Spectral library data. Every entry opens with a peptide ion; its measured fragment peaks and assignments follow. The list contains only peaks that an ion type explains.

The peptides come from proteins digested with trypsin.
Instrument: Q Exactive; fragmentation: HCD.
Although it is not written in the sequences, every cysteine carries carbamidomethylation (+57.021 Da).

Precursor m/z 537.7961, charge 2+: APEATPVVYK
129.102,41 <y1-H2O>
130.086,27 <y1-NH3>
136.076,40 <Y immonium>
141.102,100 <a2>
147.113,43 <y1>
169.097,75 <b2>
270.145,9 <a3>
280.129,12 <b3-H2O>
292.165,11 <y2-H2O>
296.197,37 <internal PVV>
298.139,60 <b3>
298.174,7 <internal TPV>
303.183,7 <y5 2+>
310.175,69 <y2>
397.242,10 <internal TPVV>
399.187,20 <internal PEAT>
409.243,41 <y3>
442.227,5 <a5>
459.259,12 <internal PVVY>
470.221,6 <b5>
493.269,15 <y9-H2O 2+>
502.275,82 <y9 2+>
595.304,17 <internal PEATPV>
605.366,91 <y5>
688.404,5 <y6-H2O>
706.413,31 <y6>
759.435,9 <y7-H2O>
777.451,79 <y7>
888.477,16 <y8-H2O>
906.492,84 <y8>
1003.548,6 <y9>
Posterior probability: 99%

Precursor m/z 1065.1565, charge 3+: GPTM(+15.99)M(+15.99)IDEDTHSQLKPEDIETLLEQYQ
127.087,7 <a2>
129.066,7 <y1-H2O>
130.050,35 <y1-NH3>
136.076,48 <Y immonium>
147.076,95 <y1>
155.082,8 <b2>
215.138,10 <internal TL>
227.103,5 <internal PE>
227.175,4 <internal LL>
240.097,9 <internal EQ-H2O>
243.132,13 <internal IE>
256.129,5 <b3>
258.108,13 <internal EQ>
292.128,11 <y2-H2O>
293.113,11 <y2-NH3>
310.139,100 <y2>
342.130,21 <internal PED>
371.190,12 <internal LEQ>
403.164,13 <b4>
420.186,23 <y3-H2O>
421.172,13 <y3-NH3>
438.198,12 <y3>
455.212,11 <internal PEDI>
550.206,6 <b5>
584.256,15 <internal PEDIE>
599.285,7 <b6-CH4SO>
663.280,4 <b6>
685.300,6 <internal PEDIET>
778.313,7 <b7>
794.843,7 <b14 2+>
858.881,5 <b15 2+>
1022.378,5 <b9>
1085.973,4 <b19 2+>
1150.505,8 <b20 2+>
1192.017,9 <b21-H2O 2+>
1196.490,5 <b11-CH4SO>
1201.018,10 <b21 2+>
1248.572,7 <b22-H2O 2+>
1249.055,7 <b22-NH3 2+>
1257.566,9 <b22 2+>
1305.609,4 <b23-NH3 2+>
1314.113,6 <b23 2+>
1378.614,5 <b24 2+>
1524.660,7 <b14-CH4SO>
1588.662,6 <b14>
1716.747,4 <b15>
Posterior probability: 99%